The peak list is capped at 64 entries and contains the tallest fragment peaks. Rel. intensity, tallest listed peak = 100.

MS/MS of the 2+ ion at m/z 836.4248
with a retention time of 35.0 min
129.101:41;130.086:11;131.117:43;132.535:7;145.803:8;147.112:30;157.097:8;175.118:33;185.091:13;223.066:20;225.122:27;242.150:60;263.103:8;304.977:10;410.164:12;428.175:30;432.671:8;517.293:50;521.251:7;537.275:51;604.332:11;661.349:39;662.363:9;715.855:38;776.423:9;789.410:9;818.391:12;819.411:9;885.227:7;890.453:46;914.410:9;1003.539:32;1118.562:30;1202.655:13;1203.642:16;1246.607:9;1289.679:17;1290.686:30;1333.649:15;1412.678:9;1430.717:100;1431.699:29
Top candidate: IQPSGADLTQGSPSSVK
Chance of being right: 99%
Formula: C70H118N20O27
Calculated mass: 1670.8475 Da
Matched intensity: 68%
Bonds covered: 11 of 16
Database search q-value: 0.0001
Protein match: MORC family CW-type zinc finger protein 1 (Morc1, Q9WVL5)
Position in protein: 598-614
Fragment ions: 147.112 y1 | 517.293 y5 | 604.332 y6 | 661.349 y7 | 789.410 y8 | 890.453 y9 | 1003.539 y10 | 1118.562 y11 | 1246.607 y13 | 1333.649 y14 | 1430.717 y15 | 715.855 y15²⁺ | 242.150 b2 | 129.101 y1-H2O | 130.086 y1-NH3 | 1412.678 y15-H2O | 225.122 b2-NH3 | 537.275 b6-NH3 | 157.097 int. PS-CO | 185.091 int. PS | 428.175 int. PSGAD

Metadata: The sample was obtained from Mus musculus. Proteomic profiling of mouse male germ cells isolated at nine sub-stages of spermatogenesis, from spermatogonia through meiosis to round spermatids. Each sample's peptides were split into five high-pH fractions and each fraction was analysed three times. The enzyme used for digestion was trypsin. Instrument and fragmentation method: Q Exactive HF, HCD.